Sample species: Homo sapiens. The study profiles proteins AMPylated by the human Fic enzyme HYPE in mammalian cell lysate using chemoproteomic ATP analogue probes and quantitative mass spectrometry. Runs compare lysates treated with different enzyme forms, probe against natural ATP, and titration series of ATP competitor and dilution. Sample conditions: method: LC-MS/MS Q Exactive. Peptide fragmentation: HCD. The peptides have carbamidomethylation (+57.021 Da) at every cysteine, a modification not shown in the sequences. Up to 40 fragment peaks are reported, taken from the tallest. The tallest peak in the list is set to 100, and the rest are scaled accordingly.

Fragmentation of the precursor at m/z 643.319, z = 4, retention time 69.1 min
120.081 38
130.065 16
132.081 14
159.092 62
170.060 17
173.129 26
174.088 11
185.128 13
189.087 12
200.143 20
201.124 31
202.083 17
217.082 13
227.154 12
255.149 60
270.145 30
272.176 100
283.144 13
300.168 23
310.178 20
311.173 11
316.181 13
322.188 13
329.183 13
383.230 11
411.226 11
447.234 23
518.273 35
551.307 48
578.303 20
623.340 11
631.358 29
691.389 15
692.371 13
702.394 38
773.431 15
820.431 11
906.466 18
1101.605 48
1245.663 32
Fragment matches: 120.081 Imm-F; 159.092 Imm-W; 174.088 internal-NS-CO; 185.128 internal-AL; 189.087 internal-SE-CO; 202.083 internal-NS; 217.082 internal-SE; 272.176 a2; 300.168 b2; 310.178 y2; 316.181 y5++; 322.188 internal-LAH; 447.234 y3; 518.273 y4; 623.340 y11++; 631.358 y5; 702.394 y6; 773.431 y7; 906.466 y16++; 1245.663 y11
Suggested sequence: WLNSEEAMNLHPVEFAALAHYK (0.90)
Mods: none | Elemental formula: C118H172N30O33S | Calculated mass: 2569.2424 Da | Cleavages seen: 9 of 21 | Protein's organism: Homo sapiens | Measured neutral mass: 2569.247 Da